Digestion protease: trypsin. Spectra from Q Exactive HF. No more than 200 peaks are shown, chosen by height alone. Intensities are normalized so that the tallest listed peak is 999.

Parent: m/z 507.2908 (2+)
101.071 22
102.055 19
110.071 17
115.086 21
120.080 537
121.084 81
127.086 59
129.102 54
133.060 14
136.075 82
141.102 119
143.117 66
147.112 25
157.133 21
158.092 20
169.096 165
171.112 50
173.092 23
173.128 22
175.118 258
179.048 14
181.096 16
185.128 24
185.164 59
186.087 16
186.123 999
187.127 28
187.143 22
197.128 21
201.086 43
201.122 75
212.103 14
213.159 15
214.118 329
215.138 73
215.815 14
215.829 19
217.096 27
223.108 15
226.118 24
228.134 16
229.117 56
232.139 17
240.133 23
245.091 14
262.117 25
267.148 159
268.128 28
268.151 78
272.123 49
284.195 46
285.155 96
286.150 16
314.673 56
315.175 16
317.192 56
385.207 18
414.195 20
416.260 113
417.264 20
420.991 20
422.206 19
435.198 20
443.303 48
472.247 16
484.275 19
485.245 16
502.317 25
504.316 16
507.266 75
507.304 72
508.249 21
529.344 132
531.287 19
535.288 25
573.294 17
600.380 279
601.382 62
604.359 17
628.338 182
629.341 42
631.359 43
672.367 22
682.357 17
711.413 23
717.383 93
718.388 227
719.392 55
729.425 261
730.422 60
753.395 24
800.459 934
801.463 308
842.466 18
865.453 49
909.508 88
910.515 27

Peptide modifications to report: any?
Negative.

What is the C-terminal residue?
Arginine, i.e. R.

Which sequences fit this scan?
NVAEAIVAAR, 99%

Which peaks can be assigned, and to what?
102.055 -> immonium E | 143.117 -> internal-VA-CO | 157.133 -> internal-AI-CO | 158.092 -> y1-NH3+ | 171.112 -> internal-VA | 173.092 -> internal-AE-CO | 175.118 -> y1+ | 185.128 -> internal-AI | 185.164 -> internal-IV-CO | 186.123 -> a2+ | 187.127 -> a2+ isotope | 201.086 -> internal-AE | 213.159 -> internal-IV | 214.118 -> b2+ | 268.128 -> b3-NH3+ | 272.123 -> internal-AEA | 284.195 -> internal-AIV | 285.155 -> b3+ | 317.192 -> y3+ | 385.207 -> internal-AEAI | 414.195 -> b4+ | 416.260 -> y4+ | 417.264 -> y4+ isotope | 529.344 -> y5+ | 600.380 -> y6+ | 601.382 -> y6+ isotope | 711.413 -> y7-H2O+ | 729.425 -> y7+ | 730.422 -> y7+ isotope | 800.459 -> y8+ | 801.463 -> y8+ isotope
Probable co-eluting peptide: FNAFIM[+15.9949]QK (2+), giving 147.112 -> y1+ | 262.117 -> b2+ | 422.206 -> y3+ | 535.288 -> y4+ | 682.357 -> y5+ | 753.395 -> y6+